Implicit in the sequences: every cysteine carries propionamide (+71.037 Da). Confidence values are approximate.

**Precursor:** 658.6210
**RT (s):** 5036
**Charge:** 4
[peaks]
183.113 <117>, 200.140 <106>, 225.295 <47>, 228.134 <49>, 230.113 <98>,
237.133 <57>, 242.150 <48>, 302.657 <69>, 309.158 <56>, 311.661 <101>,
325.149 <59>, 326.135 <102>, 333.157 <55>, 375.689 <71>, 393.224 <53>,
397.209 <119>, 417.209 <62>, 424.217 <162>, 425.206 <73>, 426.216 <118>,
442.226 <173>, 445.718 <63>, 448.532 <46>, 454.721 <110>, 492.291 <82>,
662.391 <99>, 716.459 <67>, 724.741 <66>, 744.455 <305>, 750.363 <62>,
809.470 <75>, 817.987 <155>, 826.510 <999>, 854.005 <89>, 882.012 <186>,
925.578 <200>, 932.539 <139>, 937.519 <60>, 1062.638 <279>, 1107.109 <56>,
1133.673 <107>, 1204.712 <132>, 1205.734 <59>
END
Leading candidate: QVDVPTQTGAFGILAAHVPTLQVLR
Estimated confidence: strong, 90%
Calculated mass: 2630.4544 Da
Bond coverage: 11 of 24
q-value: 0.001
Source protein: ATP synthase F(1) complex subunit delta, mitochondrial (ATP5F1D, P05630)
Residues: 57-81
Precursor neutral mass: 2630.455 Da
Stretches of unproven order: Q1-V2, D3-V4, P5-Q7, G9-A10, G12-L14, P19-R25
Labelled peaks: 826.510 [y7], 925.578 [y8 +V], 1062.638 [y9 +H], 1133.673 [y10 +A], 1204.712 [y11 +A], 744.455 [y14++ +GIL], 817.987 [y15++ +F], 882.012 [y17++ +GA], 932.539 [y18++ +T], 228.134 [b2 +QV], 442.226 [b4 +DV], 809.470 [y15-NH3++], 325.149 [b3-H2O], 326.135 [b3-NH3], 424.217 [b4-H2O], 425.206 [b4-NH3], 200.140 [a2], 230.113 [internal TQ], 237.133 [internal HV], 242.150 [internal LQ], 393.224 [internal LAAH]

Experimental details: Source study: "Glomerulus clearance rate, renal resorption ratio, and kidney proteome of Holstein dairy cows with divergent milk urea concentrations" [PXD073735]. The biological material was derived from Bos taurus. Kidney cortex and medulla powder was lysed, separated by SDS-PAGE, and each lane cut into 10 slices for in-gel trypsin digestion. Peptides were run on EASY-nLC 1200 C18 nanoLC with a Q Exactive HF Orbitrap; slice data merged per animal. The digest was prepared with trypsin. Which instrument? Q Exactive HF.